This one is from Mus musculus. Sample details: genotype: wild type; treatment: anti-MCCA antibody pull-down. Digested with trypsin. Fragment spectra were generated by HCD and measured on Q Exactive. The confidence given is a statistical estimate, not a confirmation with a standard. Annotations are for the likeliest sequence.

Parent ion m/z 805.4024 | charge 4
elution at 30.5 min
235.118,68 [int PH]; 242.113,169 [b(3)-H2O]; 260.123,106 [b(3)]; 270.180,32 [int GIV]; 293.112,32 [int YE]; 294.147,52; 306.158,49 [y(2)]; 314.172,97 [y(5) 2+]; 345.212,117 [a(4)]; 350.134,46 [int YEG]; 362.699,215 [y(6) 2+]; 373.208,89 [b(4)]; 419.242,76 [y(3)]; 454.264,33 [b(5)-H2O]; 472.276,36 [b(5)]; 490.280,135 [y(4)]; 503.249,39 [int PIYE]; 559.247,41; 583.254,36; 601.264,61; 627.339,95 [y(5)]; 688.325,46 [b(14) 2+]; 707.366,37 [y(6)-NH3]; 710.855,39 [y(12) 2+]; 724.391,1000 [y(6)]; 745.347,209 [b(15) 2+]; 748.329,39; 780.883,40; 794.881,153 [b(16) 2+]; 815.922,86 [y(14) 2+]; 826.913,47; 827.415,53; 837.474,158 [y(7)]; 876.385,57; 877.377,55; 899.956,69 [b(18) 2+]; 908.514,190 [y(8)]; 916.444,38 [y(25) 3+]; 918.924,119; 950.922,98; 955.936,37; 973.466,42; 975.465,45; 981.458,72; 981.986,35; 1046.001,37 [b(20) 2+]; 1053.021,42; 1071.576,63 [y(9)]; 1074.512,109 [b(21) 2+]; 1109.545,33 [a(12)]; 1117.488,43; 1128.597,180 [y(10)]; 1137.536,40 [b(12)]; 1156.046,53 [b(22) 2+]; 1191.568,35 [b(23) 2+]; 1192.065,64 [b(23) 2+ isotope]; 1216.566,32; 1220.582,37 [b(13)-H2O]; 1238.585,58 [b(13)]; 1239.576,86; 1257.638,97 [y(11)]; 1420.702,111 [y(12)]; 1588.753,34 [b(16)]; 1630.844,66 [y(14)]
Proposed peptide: TTGIVLDSGDGVTHNVPIYEGYALPHAIMR, carrying a sodium ion in place of a proton (+21.982 Da) at an undetermined site
Estimated confidence: 90%
Also possible: n/a